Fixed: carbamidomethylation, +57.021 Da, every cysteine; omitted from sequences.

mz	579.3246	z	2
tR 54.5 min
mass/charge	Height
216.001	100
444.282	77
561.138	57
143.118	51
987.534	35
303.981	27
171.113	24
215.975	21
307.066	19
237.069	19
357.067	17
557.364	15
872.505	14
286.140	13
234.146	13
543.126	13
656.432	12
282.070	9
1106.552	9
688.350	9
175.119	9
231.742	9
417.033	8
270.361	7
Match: AVDSEVIPLSK
Confidence: 99%
Modifications: none
Formula: C51H88N12O18
Calculated monoisotopic mass: 1156.6340 Da
Bond coverage: 6 of 10
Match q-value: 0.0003
Source protein: Alpha-mannosidase (man2b1, A0A8M2BH83)
Protein's organism: Danio rerio
Precursor neutral mass: 1156.635 Da
Peaks accounted for: y4 (444.282) | a2 (143.118) | y9 (987.534) | b2 (171.113) | y5 (557.364) | y8 (872.505) | b3 (286.140) | y2 (234.146) | y6 (656.432)

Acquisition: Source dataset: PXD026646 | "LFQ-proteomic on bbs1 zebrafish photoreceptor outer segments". Sample organism: Danio rerio. Conditions of this sample: material: photoreceptor outer segments (retina); genotype: bbs1 knockout; time: adult, 5 months; extract: sucrose gradient enriched outer segments. The digestion used trypsin. The measurements used Q Exactive HF as the mass spectrometer and HCD for fragmentation.